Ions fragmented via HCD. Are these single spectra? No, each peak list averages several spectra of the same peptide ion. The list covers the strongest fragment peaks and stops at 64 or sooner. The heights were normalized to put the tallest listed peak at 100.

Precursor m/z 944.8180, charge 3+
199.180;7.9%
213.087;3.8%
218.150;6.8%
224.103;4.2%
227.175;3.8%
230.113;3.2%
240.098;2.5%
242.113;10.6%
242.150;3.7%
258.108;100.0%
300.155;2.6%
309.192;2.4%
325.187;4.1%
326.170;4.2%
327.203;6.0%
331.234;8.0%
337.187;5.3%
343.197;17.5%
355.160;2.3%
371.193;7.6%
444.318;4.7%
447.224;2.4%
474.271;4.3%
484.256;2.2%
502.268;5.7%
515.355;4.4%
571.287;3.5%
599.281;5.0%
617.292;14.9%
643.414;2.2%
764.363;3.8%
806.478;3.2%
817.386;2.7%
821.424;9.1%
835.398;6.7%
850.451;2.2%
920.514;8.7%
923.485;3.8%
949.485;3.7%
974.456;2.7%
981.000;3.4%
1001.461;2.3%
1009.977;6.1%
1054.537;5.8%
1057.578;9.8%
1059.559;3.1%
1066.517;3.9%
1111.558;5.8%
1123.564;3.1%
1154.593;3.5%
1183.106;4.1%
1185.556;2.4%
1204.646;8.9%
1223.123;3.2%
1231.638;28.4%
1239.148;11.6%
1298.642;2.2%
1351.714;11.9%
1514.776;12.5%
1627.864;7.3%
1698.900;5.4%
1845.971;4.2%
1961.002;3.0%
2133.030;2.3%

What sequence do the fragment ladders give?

Converting the precursor at m/z 944.8180 (3+) to neutral mass gives 2831.432 Da.

y-ion ladder, read starting at the C-terminus, from H2O plus a proton (19.018):
y2 218.150: +199.132 = a gap consistent with A + K
y3 331.234: +113.084 = L/I
y4 444.318: +113.084 = L/I
y5 515.355: +71.037 = A
y6 643.414: +128.059 = Q
y7 806.478: +163.064 = Y
y8 920.514: +114.036 = N
y9 1057.578: +137.064 = H
y10 1204.646: +147.068 = F
y11 1351.714: +147.068 = F
y12 1514.776: +163.062 = Y
y13 1627.864: +113.088 = L/I
y14 1698.900: +71.036 = A
y15 1845.971: +147.071 = F
y16 1961.002: +115.031 = D
From: last y ion; to: whole peptide (MH+); difference: 871.44 = a gap, left open

For the b series, read from the N-terminus and start from a proton (1.007):
b(n) 258.108: +257.101 = a gap consistent with A + W, or E + Q
b(n) 371.193: +113.085 = L/I

Between the cleavages of b 371.193 and y 1961.002, by the precursor mass: 501.25 = a gap, left open

From these steps alone: [257.101 Da]L[501.25 Da]DFALYFFHNYQALL[199.132 Da]. Each L may be isoleucine.

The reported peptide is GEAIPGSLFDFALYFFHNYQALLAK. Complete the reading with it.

Gap 257.101 -> GEA (257.101)
Gap 501.25 -> PGSLF (501.259)
Gap 199.132 -> AK (199.132)
Whole peptide: calculated 2831.432 Da, measured 2831.432.

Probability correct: 99%
Explained peaks:
258.108 b3
1231.638 y21 2+
343.197 a4
617.292 PGSLFD internal
1514.776 y12
1351.714 y11
242.113 PGS internal
1057.578 y9
1204.646 y10
920.514 y8
331.234 y3
199.180 LL-CO internal
371.193 b4
1627.864 y13
218.150 y2
1054.537 y17 2+
502.268 PGSLF internal
1698.900 y14
444.318 y4
515.355 y5
224.103 PGS-H2O internal
1845.971 y15
1183.106 y20 2+
227.175 LL internal
923.485 y15 2+
571.287 LYFF internal
1154.593 y19 2+
981.000 y16 2+
806.478 y7
1223.123 y21-NH3 2+
230.113 a3
1961.002 y16
240.098 b3-H2O
447.224 DFAL internal
643.414 y6